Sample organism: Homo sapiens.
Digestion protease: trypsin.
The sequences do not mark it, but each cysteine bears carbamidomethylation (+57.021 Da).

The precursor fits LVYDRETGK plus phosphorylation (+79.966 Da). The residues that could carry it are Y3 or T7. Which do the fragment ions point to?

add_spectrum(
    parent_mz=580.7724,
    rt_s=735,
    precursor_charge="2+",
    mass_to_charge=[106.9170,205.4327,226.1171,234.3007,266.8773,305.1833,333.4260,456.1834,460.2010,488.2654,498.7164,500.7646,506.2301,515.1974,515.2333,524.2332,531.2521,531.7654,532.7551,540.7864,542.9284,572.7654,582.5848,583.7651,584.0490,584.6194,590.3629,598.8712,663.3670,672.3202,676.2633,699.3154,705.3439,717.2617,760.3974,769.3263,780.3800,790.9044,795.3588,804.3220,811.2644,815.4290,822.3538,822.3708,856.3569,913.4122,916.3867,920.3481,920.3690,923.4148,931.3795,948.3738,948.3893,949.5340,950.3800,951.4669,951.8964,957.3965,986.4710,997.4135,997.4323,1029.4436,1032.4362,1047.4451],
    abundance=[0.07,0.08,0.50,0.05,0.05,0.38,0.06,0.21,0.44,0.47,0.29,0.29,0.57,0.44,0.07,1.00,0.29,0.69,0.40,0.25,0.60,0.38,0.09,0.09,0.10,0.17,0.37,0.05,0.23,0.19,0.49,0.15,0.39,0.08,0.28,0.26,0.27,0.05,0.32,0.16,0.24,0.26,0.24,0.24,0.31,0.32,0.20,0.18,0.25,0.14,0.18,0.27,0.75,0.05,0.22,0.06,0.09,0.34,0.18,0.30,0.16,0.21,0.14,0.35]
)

What is seen for y3 at 305.1833, y6 at 705.3439 and b6 at 856.3569 fits Y3 and does not fit T7. The modification is located at Y3, i.e. LVY[+79.9663]DRETGK.

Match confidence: very likely, 90%
Fragment matches:
524.2332 y8++
948.3893 y7
705.3439 y6
305.1833 y3
1047.4451 y8
957.3965 b7
856.3569 b6
997.4135 b8-NH3
498.7164 b8-H2O++
1029.4436 y8-H2O
456.1834 b3
515.2333 y8-H2O++